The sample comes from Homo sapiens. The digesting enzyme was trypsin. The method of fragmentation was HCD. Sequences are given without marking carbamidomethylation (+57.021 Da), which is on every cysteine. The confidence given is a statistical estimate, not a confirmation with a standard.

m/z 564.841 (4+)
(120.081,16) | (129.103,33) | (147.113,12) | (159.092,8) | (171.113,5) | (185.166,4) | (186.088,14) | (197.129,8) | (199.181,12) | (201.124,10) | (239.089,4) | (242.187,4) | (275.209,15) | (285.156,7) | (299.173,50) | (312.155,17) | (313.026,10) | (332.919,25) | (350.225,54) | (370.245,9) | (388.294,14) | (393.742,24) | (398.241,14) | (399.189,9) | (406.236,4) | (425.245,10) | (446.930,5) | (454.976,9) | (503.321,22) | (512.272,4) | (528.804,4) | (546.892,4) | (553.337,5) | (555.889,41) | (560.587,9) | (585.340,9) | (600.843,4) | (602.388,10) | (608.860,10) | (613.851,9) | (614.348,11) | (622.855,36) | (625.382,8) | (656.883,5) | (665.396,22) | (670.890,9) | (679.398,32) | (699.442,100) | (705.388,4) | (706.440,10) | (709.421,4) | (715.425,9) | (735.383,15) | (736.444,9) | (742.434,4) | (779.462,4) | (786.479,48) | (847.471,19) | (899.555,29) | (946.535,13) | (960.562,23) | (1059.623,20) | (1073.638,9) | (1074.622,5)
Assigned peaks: 147.113 [y1]; 275.209 [y2]; 388.294 [y3]; 503.321 [y4]; 602.388 [y5]; 699.442 [y6]; 350.225 [y6(2+)]; 786.479 [y7]; 393.742 [y7(2+)]; 899.555 [y8]; 171.113 [b2]; 299.173 [b3]; 398.241 [b4]; 622.855 [b12(2+)]; 679.398 [b13(2+)]; 779.462 [b15(2+)]; 129.103 [y1-H2O]; 613.851 [b12-H2O(2+)]; 614.348 [b12-NH3(2+)]; 670.890 [b13-NH3(2+)]; 370.245 [a4]; 560.587 [p-NH3(4+)]; 186.088 [internal GQ]; 197.129 [internal PV]; 201.124 [internal LS]; 242.187 [internal IK]; 285.156 [internal GQV]; 312.155 [internal PVD]; 399.189 [internal SPVD]; 553.337 [internal PVDIK]; 120.081 [imm. F]
ID: IGQVGKFKN[Deamidated]GTLILSPVDIKK (99%)
Modifications: deamidation on N9 | Chemical formula: C104H178N26O29 | Calculated monoisotopic mass: 2255.3253 Da | Bond coverage: 12 of 20 | Order not shown by the fragments: I1-G2, G5-L12